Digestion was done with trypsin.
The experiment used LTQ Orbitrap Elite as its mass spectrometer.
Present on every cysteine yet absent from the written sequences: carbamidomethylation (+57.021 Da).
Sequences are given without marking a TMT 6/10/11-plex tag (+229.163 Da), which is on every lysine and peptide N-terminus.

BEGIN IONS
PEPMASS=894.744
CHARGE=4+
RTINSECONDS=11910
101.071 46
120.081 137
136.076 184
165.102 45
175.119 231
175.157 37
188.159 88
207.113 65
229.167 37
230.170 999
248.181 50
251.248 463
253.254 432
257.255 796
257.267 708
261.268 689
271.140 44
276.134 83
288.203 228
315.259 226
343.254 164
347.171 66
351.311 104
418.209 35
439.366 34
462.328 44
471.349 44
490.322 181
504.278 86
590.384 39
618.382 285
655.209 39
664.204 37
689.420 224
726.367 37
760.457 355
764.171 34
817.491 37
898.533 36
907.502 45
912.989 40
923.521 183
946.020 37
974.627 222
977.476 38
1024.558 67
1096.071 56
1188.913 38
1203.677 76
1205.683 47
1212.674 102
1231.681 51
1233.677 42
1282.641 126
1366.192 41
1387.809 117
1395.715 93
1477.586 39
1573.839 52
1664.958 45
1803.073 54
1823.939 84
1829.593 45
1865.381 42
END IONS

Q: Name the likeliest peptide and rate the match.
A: LFQAAYTEEIKSYADAINDKLSELR (0.99)

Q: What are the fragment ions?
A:
- whole tag, 230.17
- b5, 760.46
- b3, 618.38
- y1, 175.12
- y2, 288.20
- a1, 315.26
- b4, 689.42
- y6, 974.63
- imm. Y, 136.08
- b6, 923.52
- b2, 490.32
- b1, 343.25
- imm. F, 120.08
- b9, 1282.64
- y10, 1387.81
- b10, 1395.72
- y4, 504.28
- y14, 1823.94
- y8, 1203.68
- b7, 1024.56
- internal-FQA, 347.17
- imm. Q, 101.07
- internal-QAA, 271.14
- a2, 462.33
- a3, 590.38
- internal-FQAA, 418.21

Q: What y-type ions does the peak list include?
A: y1, y2, y4, y6, y8, y10 and y14.

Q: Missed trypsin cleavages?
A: Yes, 2: after K11 and K20.

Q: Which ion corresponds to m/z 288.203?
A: m/z 288.203 is identified as y2, representing the last 2 residues (LR), charge 1+.

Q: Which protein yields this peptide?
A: VWFD domain-containing protein (MGAL_10B092382A, A0A8B6HNF8), residues 2309 to 2333; it is shared, with other genes numbering 1.